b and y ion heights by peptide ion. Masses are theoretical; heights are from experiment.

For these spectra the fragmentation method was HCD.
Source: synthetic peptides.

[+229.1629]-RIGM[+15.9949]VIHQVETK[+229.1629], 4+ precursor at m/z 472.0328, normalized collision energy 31
peak_mz: 239.165, relInt: 2, id: y2²⁺
peak_mz: 351.546, relInt: 8, id: b7³⁺
peak_mz: 352.210, relInt: 3, id: b4²⁺
peak_mz: 376.276, relInt: 26, id: y1
peak_mz: 394.232, relInt: 57, id: b8³⁺
peak_mz: 394.906, relInt: 11, id: y8³⁺
peak_mz: 401.744, relInt: 5, id: b5²⁺
peak_mz: 427.255, relInt: 7, id: b9³⁺
peak_mz: 458.286, relInt: 19, id: b6²⁺
peak_mz: 470.269, relInt: 9, id: b10³⁺
peak_mz: 477.323, relInt: 52, id: y2
peak_mz: 485.780, relInt: 2, id: y6²⁺
peak_mz: 526.815, relInt: 100, id: b7²⁺
peak_mz: 590.845, relInt: 21, id: b8²⁺
peak_mz: 591.856, relInt: 5, id: y8²⁺
peak_mz: 606.366, relInt: 79, id: y3
peak_mz: 640.379, relInt: 2, id: b9²⁺
peak_mz: 704.900, relInt: 1, id: b10²⁺
peak_mz: 705.434, relInt: 31, id: y4
peak_mz: 802.481, relInt: 2, id: b5
peak_mz: 833.493, relInt: 2, id: y5
peak_mz: 915.565, relInt: 7, id: b6

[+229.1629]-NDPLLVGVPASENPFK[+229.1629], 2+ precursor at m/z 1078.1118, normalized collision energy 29
peak_mz: 376.276, relInt: 14, id: y1
peak_mz: 459.240, relInt: 100, id: b2
peak_mz: 620.397, relInt: 29, id: y3
peak_mz: 669.377, relInt: 14, id: b4
peak_mz: 734.440, relInt: 14, id: y4
peak_mz: 782.461, relInt: 36, id: b5
peak_mz: 881.529, relInt: 50, id: b6
peak_mz: 938.551, relInt: 14, id: b7
peak_mz: 1037.619, relInt: 79, id: b8
peak_mz: 1118.604, relInt: 100, id: y8
peak_mz: 1274.694, relInt: 50, id: y10
peak_mz: 1373.763, relInt: 21, id: y11
peak_mz: 1486.847, relInt: 7, id: y12
peak_mz: 1535.827, relInt: 7, id: b13
peak_mz: 1696.984, relInt: 50, id: y14

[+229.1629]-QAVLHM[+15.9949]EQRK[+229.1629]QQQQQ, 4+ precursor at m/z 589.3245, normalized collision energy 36
peak_mz: 147.076, relInt: 19, id: y1
peak_mz: 275.135, relInt: 3, id: y2
peak_mz: 358.229, relInt: 18, id: b1
peak_mz: 389.742, relInt: 37, id: b5²⁺
peak_mz: 429.266, relInt: 66, id: b2
peak_mz: 463.260, relInt: 7, id: b6²⁺
peak_mz: 527.781, relInt: 4, id: b7²⁺
peak_mz: 528.334, relInt: 100, id: b3
peak_mz: 571.960, relInt: 11, id: y11³⁺
peak_mz: 586.839, relInt: 4, id: y7²⁺
peak_mz: 641.418, relInt: 100, id: b4
peak_mz: 650.868, relInt: 18, id: y8²⁺
peak_mz: 651.368, relInt: 19, id: b12³⁺
peak_mz: 669.861, relInt: 5, id: b9²⁺
peak_mz: 694.054, relInt: 16, id: b13³⁺
peak_mz: 715.389, relInt: 51, id: y9²⁺
peak_mz: 736.741, relInt: 14, id: b14³⁺
peak_mz: 778.477, relInt: 3, id: b5
peak_mz: 788.907, relInt: 27, id: y10²⁺
peak_mz: 857.436, relInt: 12, id: y11²⁺
peak_mz: 913.978, relInt: 4, id: y12²⁺

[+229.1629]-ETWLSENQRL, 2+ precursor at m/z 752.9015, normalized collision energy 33
peak_mz: 132.102, relInt: 3, id: y1
peak_mz: 288.203, relInt: 8, id: y2
peak_mz: 359.213, relInt: 100, id: b1
peak_mz: 416.262, relInt: 12, id: y3
peak_mz: 460.260, relInt: 58, id: b2
peak_mz: 530.305, relInt: 54, id: y4
peak_mz: 646.340, relInt: 64, id: b3
peak_mz: 659.347, relInt: 6, id: y5
peak_mz: 687.354, relInt: 76, id: b9²⁺
peak_mz: 746.379, relInt: 54, id: y6
peak_mz: 759.424, relInt: 88, id: b4
peak_mz: 846.456, relInt: 44, id: b5
peak_mz: 859.463, relInt: 38, id: y7
peak_mz: 975.498, relInt: 49, id: b6
peak_mz: 1045.542, relInt: 36, id: y8
peak_mz: 1089.541, relInt: 24, id: b7
peak_mz: 1146.590, relInt: 59, id: y9
peak_mz: 1217.600, relInt: 10, id: b8